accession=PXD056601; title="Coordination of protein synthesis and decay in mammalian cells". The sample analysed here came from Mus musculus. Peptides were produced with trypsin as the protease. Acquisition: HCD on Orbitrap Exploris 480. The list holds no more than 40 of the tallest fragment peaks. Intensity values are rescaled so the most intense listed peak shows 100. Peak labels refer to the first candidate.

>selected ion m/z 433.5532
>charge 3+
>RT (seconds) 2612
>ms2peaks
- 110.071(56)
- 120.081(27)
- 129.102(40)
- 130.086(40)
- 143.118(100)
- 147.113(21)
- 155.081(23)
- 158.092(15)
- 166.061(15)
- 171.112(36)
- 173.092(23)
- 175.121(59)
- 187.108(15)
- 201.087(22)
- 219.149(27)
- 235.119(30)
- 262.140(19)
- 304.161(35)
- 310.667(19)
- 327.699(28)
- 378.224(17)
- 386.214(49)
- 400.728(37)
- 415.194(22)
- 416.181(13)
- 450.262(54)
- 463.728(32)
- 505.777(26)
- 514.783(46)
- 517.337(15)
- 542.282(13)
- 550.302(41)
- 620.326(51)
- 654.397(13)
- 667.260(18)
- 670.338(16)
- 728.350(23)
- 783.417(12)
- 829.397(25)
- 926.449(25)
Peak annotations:
| m/z | ion |
|---|---|
| 110.071 | immonium H |
| 129.102 | y1-H2O |
| 130.086 | y1-NH3 |
| 143.118 | a2 |
| 147.113 | y1 |
| 171.112 | b2 |
| 463.728 | y8^2 |
| 667.260 | internal PTC(cam)GNH |
| 728.350 | y6 |
| 829.397 | y7 |
| 926.449 | y8 |
ID: AVTTPTC(cam)GNHIK
How sure: 0.90
Lower-ranked matches: none
Formula: C54H91N17O18S | Calculated monoisotopic mass: 1297.6449 Da | Precursor error: -5.5 ppm | Cleavages seen: 5 of 11 | Measured neutral mass: 1297.638 Da